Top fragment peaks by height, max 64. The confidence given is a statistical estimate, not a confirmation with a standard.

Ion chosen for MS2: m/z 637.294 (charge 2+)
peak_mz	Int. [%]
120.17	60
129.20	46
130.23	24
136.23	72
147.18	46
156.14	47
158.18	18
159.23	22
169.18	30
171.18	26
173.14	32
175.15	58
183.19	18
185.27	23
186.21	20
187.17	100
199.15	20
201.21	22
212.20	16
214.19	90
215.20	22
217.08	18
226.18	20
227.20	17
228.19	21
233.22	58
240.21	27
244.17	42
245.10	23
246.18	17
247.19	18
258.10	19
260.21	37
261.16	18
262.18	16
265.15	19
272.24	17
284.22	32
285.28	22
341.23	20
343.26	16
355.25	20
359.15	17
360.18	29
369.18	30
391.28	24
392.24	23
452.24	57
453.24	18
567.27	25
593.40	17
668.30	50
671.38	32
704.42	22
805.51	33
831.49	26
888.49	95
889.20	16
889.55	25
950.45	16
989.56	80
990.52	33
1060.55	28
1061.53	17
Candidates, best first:
- GGVATGYTDYNR (firm)
Monoisotopic mass: 1272.5735 Da
Matched intensity: 34%
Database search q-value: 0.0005
Measured neutral mass: 1272.573 Da
Stretches of unproven order: G1-V3, Y10-N11
Peak labels:
175.15  y1
452.24  y3
567.27  y4
668.30  y5
831.49  y6
888.49  y7
989.56  y8
1060.55  y9
214.19  b3
158.18  y1-17
272.24  y2-17
136.23  immonium Y
453.24  y3+i
990.52  y8+i
1061.53  y9+i

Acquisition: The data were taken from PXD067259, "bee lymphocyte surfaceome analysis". Biological source: Apis mellifera. Experimental condition: material: hemocytes; extract: cell-surface tryptic shaving peptides. The proteins had been digested by trypsin. The spectra come from Orbitrap Exploris 240, and fragmentation was by HCD. Fragments were measured at unit resolution, so match them within 0.5 m/z.